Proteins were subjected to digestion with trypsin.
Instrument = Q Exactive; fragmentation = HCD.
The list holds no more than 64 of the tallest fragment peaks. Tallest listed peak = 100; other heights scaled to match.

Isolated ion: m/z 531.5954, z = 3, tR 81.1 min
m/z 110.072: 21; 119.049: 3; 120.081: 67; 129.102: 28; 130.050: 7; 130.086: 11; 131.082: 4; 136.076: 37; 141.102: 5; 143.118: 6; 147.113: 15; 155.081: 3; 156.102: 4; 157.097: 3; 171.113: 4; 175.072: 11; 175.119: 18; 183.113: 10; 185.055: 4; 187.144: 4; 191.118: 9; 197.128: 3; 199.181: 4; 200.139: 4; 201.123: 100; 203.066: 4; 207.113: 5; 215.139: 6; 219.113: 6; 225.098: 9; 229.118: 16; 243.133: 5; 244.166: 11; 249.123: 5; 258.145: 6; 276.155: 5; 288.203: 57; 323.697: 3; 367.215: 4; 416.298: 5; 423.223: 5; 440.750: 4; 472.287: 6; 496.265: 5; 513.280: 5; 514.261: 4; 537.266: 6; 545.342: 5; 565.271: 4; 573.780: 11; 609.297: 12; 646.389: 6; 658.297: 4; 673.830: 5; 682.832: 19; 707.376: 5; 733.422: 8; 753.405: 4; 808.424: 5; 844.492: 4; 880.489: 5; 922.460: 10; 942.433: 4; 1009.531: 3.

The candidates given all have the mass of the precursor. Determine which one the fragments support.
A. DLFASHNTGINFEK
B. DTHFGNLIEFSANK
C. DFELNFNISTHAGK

Final answer: A, DLFASHNTGINFEK. Looking at matched b and y ions, we get 11 for A, 3 for B and 2 for C.

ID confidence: high, 99%
Ion assignments: 110.07 immonium H | 120.08 immonium F | 129.10 y1-H2O | 130.09 y1-NH3 | 143.12 int GI-CO | 147.11 y1 | 171.11 int GI | 191.12 int FA-CO | 201.12 a2 | 219.11 int FA | 225.10 int SH | 229.12 b2 | 258.15 y2-H2O | 276.16 y2 | 423.22 y3 | 537.27 y4 | 565.27 y10-NH3²⁺ | 573.78 y10²⁺ | 609.30 y11²⁺ | 673.83 y12-H2O²⁺ | 682.83 y12²⁺ | 707.38 y6 | 808.42 y7 | 922.46 y8